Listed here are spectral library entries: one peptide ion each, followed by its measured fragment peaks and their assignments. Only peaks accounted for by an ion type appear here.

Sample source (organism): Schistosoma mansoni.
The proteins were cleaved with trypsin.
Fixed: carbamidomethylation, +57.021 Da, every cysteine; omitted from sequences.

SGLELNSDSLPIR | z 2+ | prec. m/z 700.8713
102.055 : 11.6 = imm. E
143.118 : 11.0 = GL-CO internal
171.112 : 11.4 = GL internal
175.119 : 40.9 = y1
183.149 : 14.9 = LP-CO internal
201.123 : 9.4 = SL internal
211.144 : 12.0 = LP internal
215.139 : 17.8 = LE-CO internal
240.133 : 9.6 = b3-H2O
243.133 : 24.5 = LE internal
258.144 : 41.2 = b3
300.154 : 6.9 = GLE internal
359.193 : 6.8 = a4
368.229 : 31.1 = y3-NH3
369.178 : 10.5 = b4-H2O
385.255 : 48.0 = y3
387.186 : 20.6 = b4
498.337 : 10.0 = y4
585.371 : 66.0 = y5
769.413 : 8.1 = y7-H2O
787.430 : 43.5 = y7
884.449 : 19.3 = y8-NH3
901.473 : 100.0 = y8
997.536 : 7.9 = y9-NH3
1014.554 : 77.9 = y9
1125.579 : 15.2 = y10-H2O
1143.602 : 34.8 = y10
Confidence: 0.99